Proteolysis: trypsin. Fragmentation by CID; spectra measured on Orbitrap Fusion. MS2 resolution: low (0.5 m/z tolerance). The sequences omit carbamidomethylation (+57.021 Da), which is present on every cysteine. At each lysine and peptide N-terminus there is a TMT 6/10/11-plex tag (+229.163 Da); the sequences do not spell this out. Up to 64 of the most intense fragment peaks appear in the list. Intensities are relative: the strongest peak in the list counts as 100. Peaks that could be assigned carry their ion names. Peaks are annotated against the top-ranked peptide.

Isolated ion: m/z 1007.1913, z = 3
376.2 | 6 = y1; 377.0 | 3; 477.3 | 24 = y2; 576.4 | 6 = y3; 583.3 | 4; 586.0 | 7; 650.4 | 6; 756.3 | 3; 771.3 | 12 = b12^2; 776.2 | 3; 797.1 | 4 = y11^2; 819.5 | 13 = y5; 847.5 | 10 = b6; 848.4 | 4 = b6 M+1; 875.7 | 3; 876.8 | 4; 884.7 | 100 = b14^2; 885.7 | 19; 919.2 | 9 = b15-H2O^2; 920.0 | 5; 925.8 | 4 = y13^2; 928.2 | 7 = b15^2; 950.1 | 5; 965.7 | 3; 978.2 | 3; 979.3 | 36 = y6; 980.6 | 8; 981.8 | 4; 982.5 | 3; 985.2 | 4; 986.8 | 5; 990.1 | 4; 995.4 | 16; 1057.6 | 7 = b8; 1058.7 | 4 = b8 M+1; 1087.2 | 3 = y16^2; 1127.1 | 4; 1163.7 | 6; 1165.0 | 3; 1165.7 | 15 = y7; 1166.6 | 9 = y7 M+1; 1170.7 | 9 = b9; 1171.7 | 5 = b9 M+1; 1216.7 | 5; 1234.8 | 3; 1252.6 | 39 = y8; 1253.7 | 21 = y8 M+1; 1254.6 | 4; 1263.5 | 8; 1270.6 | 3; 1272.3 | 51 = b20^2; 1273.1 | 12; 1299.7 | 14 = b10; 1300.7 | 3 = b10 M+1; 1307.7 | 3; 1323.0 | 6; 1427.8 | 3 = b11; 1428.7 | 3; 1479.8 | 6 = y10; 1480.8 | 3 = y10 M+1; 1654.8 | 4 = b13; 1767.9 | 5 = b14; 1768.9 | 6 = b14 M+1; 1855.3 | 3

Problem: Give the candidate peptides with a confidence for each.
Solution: ALSEGCPLLEQLNISWCDQVTK
How sure: 99%

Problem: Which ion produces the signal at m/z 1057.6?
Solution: Identity of m/z 1057.6: b8 - the first 8 residues (ALSEGCPL), charge 1+.

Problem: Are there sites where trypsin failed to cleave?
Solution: None present.